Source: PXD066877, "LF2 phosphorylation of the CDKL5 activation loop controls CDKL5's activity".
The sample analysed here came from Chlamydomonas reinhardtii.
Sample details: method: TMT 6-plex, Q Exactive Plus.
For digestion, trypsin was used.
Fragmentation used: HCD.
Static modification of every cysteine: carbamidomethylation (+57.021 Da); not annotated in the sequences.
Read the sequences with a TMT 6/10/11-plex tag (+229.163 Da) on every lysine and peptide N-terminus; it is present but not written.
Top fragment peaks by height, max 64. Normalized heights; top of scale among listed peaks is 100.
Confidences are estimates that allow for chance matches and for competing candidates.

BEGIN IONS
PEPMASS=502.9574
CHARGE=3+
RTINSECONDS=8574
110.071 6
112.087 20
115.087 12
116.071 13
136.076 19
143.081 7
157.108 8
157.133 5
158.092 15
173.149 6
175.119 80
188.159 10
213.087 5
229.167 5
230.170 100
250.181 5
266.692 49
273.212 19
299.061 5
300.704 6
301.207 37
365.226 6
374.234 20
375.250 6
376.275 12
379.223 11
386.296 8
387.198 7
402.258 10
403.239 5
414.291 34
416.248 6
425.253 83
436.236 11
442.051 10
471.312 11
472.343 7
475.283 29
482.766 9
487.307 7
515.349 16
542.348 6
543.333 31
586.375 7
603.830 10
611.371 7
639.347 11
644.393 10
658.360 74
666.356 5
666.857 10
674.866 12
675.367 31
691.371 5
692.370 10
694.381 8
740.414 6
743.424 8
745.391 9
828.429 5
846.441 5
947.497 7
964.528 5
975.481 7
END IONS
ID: AIEDSTEKR (confidence 99%)
Chemical formula: C58[13C]8H113N15[15N]2O22
Error: +3.2 ppm
Intensity explained: 62%
Bonds covered: 8 of 8
Observed mass: 1505.850 Da
Residues the ladder does not order: none
Explained peaks:
R-NH3 immonium: 112.087
y1-H2O: 157.108
y1-NH3: 158.092
y1: 175.119
whole tag: 230.170
y2^2+: 266.692
a1: 273.212
b1: 301.207
a2: 386.296
b2: 414.291
y5-H2O^2+: 416.248
y5^2+: 425.253
y6^2+: 482.766
EK internal: 487.307
b3: 543.333
y8^2+: 603.830
y3-NH3: 644.393
b4: 658.360
b5: 745.391
b6-H2O: 828.429
b6: 846.441
y6-NH3: 947.497
y6: 964.528
b7: 975.481